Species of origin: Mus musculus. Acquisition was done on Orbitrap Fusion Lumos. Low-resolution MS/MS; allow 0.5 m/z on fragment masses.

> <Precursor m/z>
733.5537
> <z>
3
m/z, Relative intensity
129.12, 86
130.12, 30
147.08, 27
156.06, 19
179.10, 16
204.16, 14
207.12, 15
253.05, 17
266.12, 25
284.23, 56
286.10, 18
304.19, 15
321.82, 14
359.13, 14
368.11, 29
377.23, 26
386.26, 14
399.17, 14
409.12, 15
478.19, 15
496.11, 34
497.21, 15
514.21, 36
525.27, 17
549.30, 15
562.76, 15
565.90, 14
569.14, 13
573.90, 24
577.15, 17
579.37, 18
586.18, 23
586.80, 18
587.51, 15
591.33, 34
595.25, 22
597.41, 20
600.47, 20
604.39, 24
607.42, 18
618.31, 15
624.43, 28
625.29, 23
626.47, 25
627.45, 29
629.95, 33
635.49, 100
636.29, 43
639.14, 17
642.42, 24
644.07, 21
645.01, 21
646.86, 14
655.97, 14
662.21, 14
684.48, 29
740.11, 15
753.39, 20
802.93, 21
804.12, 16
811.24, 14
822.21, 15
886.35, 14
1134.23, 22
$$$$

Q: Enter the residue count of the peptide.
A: Residues: 17.

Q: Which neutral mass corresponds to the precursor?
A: Neutral mass: 2197.639 Da; formula: (m/z − 1.00728) × 3.

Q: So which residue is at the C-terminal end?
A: Lysine (K).

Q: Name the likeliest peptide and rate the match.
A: HDDKEDES[+79.9663]DEAS[+79.9663]HS[+79.9663]DDK
Confidence in the match: very high, 98%

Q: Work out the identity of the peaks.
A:
129.12: y1-H2O
147.08: y1
253.05: b2
359.13: y3-H2O
368.11: b3
377.23: y3
478.19: b4-H2O
496.11: b4
497.21: b4 isotope
627.45: b11-H3PO4++